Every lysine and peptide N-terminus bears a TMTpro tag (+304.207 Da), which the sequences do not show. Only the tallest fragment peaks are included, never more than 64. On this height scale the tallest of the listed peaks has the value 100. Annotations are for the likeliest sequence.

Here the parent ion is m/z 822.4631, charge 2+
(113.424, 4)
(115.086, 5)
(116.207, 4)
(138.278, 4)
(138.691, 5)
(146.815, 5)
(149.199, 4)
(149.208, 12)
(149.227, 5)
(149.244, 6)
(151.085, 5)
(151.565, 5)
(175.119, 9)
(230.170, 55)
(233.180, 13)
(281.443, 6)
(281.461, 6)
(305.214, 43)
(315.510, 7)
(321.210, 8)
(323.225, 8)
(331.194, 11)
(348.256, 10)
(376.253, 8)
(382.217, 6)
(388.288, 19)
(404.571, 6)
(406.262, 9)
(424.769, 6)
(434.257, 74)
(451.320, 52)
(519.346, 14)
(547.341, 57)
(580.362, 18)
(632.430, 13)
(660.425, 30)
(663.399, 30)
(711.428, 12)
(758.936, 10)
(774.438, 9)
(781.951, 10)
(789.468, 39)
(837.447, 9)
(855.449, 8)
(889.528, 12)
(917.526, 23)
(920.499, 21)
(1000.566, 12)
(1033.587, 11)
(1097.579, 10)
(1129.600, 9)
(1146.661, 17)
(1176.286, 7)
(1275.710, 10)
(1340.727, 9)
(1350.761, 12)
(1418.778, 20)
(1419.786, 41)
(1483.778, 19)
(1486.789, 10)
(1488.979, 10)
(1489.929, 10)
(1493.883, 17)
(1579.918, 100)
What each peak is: 451.320: y1; 580.362: y2; 855.449: y4; 1097.579: y6; 434.257: b1; 547.341: b2; 660.425: b3; 789.468: b4; 917.526: b5; 663.399: y3-CH4SO; 837.447: y4-H2O; 920.499: y5-CH4SO; 1033.587: y6-CH4SO; 1146.661: y7-CH4SO; 1000.566: b6-CH4SO; 1129.600: b7-CH4SO; 406.262: a1; 519.346: a2; 632.430: a3; 889.528: a5; 305.214: tag ion
Ranked matches:
#1 ELLEQM(ox)EK	99%
Elemental formula: C59[13C]14H124N12[15N]4O23S
Theoretical neutral mass: 1642.9097 Da
Share of listed intensity explained: 48%
Backbone bonds with an ion: 7 of 7
Protein's organism: Mus musculus
Observed mass: 1642.912 Da

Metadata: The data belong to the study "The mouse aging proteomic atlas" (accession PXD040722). organism=Mus musculus. Recorded for this sample: strain: C57BL/6J; genotype: wild type; mixed in run: ages 6, 15, 24 and 30 months. Cleaved with trypsin. Acquired on Orbitrap Fusion Lumos.